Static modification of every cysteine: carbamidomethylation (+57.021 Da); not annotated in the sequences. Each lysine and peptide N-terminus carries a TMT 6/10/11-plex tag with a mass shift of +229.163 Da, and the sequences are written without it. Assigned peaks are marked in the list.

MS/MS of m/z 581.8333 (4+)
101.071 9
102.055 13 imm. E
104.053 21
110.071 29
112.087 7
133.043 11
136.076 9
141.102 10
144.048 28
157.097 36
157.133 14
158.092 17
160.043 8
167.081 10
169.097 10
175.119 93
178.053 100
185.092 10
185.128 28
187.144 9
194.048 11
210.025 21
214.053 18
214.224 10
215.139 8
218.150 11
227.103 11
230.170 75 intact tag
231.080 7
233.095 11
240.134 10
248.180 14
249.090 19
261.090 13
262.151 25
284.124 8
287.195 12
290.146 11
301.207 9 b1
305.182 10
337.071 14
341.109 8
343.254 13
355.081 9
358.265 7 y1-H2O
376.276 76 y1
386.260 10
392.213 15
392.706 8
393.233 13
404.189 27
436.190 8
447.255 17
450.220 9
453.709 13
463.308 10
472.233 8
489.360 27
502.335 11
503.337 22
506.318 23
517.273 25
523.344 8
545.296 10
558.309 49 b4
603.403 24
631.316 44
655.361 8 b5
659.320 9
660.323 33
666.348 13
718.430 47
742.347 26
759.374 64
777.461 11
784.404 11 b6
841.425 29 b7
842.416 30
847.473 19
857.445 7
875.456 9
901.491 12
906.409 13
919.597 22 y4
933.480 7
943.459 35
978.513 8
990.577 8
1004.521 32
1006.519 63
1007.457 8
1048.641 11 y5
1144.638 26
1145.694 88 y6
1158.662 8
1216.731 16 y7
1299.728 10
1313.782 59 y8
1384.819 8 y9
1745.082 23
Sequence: AEAGPEGVAPAPEGEKK
Probability correct: 0.99
Alternative assignments: none found
Mods: only the fixed ones
Explained intensity: 23%
Cleavages seen: 12 of 16
Neutral mass: 2323.304 Da
Residues whose order the peaks leave open: E2-G4, G14-K16

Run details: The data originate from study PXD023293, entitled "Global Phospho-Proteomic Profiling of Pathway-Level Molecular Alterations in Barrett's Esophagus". Sample organism: Homo sapiens. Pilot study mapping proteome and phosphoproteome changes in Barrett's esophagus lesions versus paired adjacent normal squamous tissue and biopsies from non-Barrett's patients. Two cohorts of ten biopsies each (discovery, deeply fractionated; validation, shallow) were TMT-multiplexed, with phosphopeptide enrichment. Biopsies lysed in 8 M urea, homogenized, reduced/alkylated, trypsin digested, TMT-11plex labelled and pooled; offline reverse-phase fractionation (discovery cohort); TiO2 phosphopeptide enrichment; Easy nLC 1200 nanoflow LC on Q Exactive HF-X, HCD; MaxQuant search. Sample details: material: esophageal biopsy; multiplexed: Barrett's esophagus, paired adjacent normal and non-Barrett's control biopsies. Proteins were subjected to digestion with trypsin. Analysis was carried out on Q Exactive HF-X. Multiply charged fragments may be listed at their singly charged m/z, since the data were charge-deconvoluted.